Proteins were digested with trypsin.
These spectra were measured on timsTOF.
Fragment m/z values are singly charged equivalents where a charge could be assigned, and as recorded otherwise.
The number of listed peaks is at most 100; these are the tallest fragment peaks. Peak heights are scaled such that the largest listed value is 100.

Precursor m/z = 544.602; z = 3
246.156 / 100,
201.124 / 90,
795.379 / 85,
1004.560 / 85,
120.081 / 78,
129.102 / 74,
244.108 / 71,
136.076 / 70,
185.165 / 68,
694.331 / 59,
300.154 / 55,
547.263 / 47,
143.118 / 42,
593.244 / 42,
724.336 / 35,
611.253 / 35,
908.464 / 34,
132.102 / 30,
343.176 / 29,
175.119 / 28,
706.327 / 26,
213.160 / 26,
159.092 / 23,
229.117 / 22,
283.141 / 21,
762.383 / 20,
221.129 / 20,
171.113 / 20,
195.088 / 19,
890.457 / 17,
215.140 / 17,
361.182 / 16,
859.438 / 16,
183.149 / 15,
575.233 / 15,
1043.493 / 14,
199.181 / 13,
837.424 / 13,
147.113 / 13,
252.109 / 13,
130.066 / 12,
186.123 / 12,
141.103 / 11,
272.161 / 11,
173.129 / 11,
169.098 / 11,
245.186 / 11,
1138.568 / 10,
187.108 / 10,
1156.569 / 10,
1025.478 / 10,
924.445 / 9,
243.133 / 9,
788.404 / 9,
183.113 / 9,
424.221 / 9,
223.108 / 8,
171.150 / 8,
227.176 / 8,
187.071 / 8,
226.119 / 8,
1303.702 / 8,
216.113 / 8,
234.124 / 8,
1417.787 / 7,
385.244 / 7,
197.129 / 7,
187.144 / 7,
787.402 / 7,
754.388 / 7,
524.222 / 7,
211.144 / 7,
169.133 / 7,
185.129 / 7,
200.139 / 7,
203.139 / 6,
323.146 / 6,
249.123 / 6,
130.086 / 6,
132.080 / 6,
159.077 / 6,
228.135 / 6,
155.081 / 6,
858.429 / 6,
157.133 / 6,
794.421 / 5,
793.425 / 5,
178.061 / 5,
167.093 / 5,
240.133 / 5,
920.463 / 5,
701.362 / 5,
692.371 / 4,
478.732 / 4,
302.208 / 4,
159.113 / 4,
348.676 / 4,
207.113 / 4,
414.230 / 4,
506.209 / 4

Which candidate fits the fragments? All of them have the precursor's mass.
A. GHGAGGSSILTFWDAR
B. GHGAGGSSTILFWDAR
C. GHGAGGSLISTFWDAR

Best fit: A

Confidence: confident
Marked peaks:
  175.119 y1 +R
  246.156 y2 +A
  361.182 y3 +D
  547.263 y4 +W
  694.331 y5 +F
  795.379 y6 +T
  908.464 y7 +L
  195.088 b2 +GH
  252.109 b3 +G
  323.146 b4 +A
  524.222 b7 +GGS
  611.253 b8 +S
  724.336 b9 +I
  837.424 b10 +L
  343.176 y3-H2O
  890.457 y7-H2O
  506.209 b7-H2O
  593.244 b8-H2O
  706.327 b9-H2O
  920.463 b11-H2O
  167.093 a2
  120.081 F immonium
  159.092 W immonium